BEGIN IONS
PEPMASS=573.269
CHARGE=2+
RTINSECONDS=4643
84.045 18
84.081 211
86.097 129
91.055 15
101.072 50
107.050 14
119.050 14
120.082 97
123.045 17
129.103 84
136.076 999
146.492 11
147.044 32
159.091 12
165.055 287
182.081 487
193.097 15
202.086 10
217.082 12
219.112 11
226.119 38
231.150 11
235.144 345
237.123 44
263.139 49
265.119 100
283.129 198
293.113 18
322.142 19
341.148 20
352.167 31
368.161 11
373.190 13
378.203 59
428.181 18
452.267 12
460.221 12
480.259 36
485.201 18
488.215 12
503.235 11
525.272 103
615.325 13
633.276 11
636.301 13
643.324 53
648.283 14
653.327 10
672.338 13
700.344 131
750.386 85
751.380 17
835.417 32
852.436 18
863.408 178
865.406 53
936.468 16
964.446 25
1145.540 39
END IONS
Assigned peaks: 182.081 is y_1+, 283.129 is y_2+, 480.259 is b_4+, 643.324 is b_5+, 700.344 is b_6+, 863.408 is b_7+, 265.119 is y_2-H2O+, 428.181 is y_3-H2O+, 485.201 is y_4-H2O+, 452.267 is a_4+, 615.325 is a_5+, 835.417 is a_7+, 322.142 is int GYT, 352.167 is int GFF, 368.161 is int FYG, 84.081 is immonium K-NH3, 120.082 is immonium F, 136.076 is immonium Y
Call: KGFFYGYTY
Chance of being right: 99%
Modified residues: none | Elemental formula: C59H72N10O14 | Theoretical neutral mass: 1144.5229 Da | Matched intensity: 60% | Cleavages seen: 5 of 8 | Protein's organism: Homo sapiens | Measured neutral mass: 1144.523 Da | Order not shown by the fragments: K1-F4

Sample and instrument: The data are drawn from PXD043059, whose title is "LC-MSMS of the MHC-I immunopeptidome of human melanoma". The biological source of the sample is Homo sapiens. The sample: extract: MHC class I immunoprecipitated peptides. No protease was used to prepare these peptides. These spectra were measured on orbitrap.